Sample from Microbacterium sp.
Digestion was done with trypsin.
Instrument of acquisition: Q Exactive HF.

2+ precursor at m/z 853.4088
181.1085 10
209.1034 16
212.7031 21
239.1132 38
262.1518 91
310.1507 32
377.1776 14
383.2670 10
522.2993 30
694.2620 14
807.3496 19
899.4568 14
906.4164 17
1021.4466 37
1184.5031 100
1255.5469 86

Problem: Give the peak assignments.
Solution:
- y10, 1184.5031
- y2, 262.1518
- y11, 1255.5469
- int(TH), 239.1132
- y9, 1021.4466
- int(THA), 310.1507
- b5, 522.2993
- y7, 807.3496
- y8, 906.4164
- int(HA), 209.1034
- y3, 377.1776
- y6, 694.2620
- b8, 899.4568
- int(HA-28), 181.1085

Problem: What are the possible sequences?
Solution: LVTHAYDVLSDDDSR, probability 0.99